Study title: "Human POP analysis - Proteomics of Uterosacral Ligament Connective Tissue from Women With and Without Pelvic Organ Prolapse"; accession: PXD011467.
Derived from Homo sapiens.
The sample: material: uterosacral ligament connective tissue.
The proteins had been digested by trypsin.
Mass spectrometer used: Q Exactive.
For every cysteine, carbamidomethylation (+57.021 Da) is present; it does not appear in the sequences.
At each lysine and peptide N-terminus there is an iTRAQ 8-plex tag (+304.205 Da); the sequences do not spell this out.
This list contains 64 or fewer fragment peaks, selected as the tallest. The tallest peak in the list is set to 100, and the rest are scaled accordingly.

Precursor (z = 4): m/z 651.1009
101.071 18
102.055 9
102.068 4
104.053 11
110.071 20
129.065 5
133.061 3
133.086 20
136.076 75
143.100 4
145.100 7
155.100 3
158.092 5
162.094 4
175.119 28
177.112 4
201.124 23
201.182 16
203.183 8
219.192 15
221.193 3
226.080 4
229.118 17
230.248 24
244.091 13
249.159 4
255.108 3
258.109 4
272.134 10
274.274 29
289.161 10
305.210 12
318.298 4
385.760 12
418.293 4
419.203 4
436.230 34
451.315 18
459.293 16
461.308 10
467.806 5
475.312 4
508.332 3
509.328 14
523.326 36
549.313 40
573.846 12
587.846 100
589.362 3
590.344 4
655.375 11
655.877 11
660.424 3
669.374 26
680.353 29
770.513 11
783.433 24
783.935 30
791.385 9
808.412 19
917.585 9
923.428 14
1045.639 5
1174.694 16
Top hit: RPVLFQEYLDIDQMIFNR 99%
Formula: C112[13C]7H185N30[15N]O32S | Calculated monoisotopic mass: 2600.3728 Da | Error: +0.7 ppm | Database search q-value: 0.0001 | From protein: Amine oxidase [copper-containing] 3 (AOC3, Q16853) | Position in protein: 169-186 | Protein's organism: Homo sapiens | Stretches of unproven order: P2-L4, L9-D10
Fragment assignments:
101.071: Imm-Q
102.055: Imm-E
104.053: Imm-M
136.076: Imm-Y
158.092: y(1)-NH3+
175.119: y(1)+
201.124: int LD-CO
229.118: int LD
244.091: int DQ
258.109: int QE
272.134: y(2)-NH3+
289.161: y(2)+
305.210: whole tag
385.760: b(4)++
419.203: y(3)-NH3+
436.230: y(3)+
459.293: b(5)++
461.308: b(1)+
523.326: b(6)++
549.313: y(4)+
587.846: b(7)++
669.374: b(8)++
680.353: y(5)+
770.513: b(4)+
783.433: b(10)++
783.935: b(10)++ iso1
791.385: y(6)-NH3+
808.412: y(6)+
917.585: b(5)+
923.428: y(7)+
1045.639: b(6)+
1174.694: b(7)+